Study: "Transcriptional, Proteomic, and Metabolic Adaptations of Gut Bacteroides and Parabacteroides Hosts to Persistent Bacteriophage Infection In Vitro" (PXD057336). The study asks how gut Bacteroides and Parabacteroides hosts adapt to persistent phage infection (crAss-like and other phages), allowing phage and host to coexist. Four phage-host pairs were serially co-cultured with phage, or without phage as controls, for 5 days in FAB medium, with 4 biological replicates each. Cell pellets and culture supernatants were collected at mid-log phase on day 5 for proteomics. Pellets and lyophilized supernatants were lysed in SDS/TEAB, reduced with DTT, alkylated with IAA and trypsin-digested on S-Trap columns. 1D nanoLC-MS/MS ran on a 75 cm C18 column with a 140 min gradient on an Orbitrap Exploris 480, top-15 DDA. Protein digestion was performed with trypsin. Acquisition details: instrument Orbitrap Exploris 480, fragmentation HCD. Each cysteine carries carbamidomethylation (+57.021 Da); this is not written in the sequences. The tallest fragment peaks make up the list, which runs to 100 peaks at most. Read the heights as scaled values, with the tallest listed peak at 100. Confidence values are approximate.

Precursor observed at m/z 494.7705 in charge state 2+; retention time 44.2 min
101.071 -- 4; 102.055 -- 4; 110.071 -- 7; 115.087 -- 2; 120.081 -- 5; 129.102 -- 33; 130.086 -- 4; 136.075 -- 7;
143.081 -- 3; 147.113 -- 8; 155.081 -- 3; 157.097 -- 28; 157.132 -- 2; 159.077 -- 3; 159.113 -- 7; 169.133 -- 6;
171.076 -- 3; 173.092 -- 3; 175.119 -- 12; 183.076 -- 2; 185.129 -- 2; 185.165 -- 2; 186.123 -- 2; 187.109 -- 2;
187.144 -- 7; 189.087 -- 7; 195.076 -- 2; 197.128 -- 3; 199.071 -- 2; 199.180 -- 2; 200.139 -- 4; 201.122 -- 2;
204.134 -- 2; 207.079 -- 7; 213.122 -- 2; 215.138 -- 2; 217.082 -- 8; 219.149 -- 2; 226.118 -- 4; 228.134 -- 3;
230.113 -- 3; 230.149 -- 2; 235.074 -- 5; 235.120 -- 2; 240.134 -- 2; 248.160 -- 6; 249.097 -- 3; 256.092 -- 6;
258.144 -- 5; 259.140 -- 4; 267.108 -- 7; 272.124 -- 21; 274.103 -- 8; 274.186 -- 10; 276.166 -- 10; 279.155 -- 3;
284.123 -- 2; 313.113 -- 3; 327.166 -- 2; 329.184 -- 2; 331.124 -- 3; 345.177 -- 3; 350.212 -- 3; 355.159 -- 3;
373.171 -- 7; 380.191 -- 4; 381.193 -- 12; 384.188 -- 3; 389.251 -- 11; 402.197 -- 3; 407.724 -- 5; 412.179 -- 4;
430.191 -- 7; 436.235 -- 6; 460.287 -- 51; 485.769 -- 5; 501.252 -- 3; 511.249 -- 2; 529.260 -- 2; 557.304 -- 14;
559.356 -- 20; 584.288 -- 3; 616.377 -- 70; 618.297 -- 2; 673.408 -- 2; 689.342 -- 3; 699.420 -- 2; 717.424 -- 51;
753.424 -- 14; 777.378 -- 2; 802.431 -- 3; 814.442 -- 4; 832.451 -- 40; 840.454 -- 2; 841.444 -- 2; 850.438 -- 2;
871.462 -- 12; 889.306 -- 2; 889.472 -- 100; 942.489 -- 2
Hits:
1. VGDTGVAITR, probable
PTMs: none | Error: -8.6 ppm | Explained intensity: 72% | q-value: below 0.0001 | Precursor neutral mass: 987.526 Da
Matched peaks: a2 at 129.10 | b2 at 157.10 | AI-CO internal at 157.13 | TG internal at 159.08 | y1 at 175.12 | AI internal at 185.13 | IT-CO internal at 187.14 | DT-CO internal at 189.09 | IT-H2O internal at 197.13 | DT-H2O internal at 199.07 | IT internal at 215.14 | DT internal at 217.08 | GVA internal at 228.13 | TGV-H2O internal at 240.13 | GDT-H2O internal at 256.09 | TGV internal at 258.14 | y2-NH3 at 259.14 | b3 at 272.12 | GDT internal at 274.10 | y2 at 276.17 | TGVA internal at 329.18 | GDTG internal at 331.12 | a4 at 345.18 | y7-H2O²⁺ at 350.21 | b4-H2O at 355.16 | b4 at 373.17 | y3 at 389.25 | a5 at 402.20 | y8-H2O²⁺ at 407.72 | b5-H2O at 412.18 | b5 at 430.19 | y9-H2O²⁺ at 436.24 | y4 at 460.29 | p-H2O²⁺ at 485.77 | b6-H2O at 511.25 | b6 at 529.26 | y5 at 559.36 | y6 at 616.38 | y7-H2O at 699.42 | y7 at 717.42 | y8 at 832.45 | y9-H2O at 871.46 | y9 at 889.47